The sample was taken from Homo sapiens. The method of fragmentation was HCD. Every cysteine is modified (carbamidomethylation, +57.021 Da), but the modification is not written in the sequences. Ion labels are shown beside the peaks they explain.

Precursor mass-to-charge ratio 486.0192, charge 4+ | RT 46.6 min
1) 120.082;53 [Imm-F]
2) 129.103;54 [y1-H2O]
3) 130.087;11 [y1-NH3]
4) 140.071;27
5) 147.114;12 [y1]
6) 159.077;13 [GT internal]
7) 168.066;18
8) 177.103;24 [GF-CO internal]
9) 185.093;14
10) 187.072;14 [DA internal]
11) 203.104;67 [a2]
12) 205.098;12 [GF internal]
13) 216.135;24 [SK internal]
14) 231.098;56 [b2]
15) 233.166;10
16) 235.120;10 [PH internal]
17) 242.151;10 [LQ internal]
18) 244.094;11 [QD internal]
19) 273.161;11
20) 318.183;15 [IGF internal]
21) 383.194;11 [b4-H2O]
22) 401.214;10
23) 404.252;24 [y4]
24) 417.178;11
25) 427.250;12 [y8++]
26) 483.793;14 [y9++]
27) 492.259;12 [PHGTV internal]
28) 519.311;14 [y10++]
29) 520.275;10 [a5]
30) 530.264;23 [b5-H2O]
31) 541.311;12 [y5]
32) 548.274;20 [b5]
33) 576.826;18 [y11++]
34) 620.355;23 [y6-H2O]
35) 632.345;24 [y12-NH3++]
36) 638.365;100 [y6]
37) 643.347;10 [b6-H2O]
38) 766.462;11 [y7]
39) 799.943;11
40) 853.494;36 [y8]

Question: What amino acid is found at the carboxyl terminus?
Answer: K, lysine.

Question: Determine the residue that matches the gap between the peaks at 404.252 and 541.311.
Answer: The observed gap, 137.059, agrees with the residue mass of histidine (H), 137.059.

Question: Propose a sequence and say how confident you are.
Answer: TEIGFLQDALSKPHGTVK [high, 99%]

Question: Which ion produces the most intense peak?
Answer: The peak at m/z 638.365 is y6: the last 6 residues (PHGTVK), charge 1+.